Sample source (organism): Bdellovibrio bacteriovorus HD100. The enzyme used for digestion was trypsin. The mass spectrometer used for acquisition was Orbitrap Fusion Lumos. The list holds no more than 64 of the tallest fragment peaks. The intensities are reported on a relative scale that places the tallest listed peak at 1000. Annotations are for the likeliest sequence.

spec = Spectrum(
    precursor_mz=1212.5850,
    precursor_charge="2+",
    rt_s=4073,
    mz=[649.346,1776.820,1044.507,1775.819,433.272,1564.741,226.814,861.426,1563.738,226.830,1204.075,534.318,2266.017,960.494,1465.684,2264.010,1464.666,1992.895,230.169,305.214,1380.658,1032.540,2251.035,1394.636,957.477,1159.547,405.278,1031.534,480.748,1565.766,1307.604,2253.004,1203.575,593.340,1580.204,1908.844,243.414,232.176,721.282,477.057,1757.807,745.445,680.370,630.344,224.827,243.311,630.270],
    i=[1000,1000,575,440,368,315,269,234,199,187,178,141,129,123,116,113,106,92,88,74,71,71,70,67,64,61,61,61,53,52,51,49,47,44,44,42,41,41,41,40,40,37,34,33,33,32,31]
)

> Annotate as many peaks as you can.
y5 (593.340) | y6 (680.370) | y9 (957.477) | y10 (1044.507) | y14 (1464.666) | y15 (1563.738) | y17 (1775.819) | b1 (433.272) | b2 (534.318) | b3 (649.346) | b5 (861.426) | b6 (960.494) | b7 (1031.534) | b10 (1380.658) | y17-H2O (1757.807) | a1 (405.278) | prec-H2O 2+ (1203.575) | prec-NH3 2+ (1204.075) | cleaved tag (305.214) | b7 isotope (1032.540) | y15 isotope (1564.741)

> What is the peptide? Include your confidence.
[+304.2071]-QTDPDVASFDSGYGSAYLAR (confidence 99%)

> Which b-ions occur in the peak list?
b1, b2, b3, b5, b6, b7 and b10.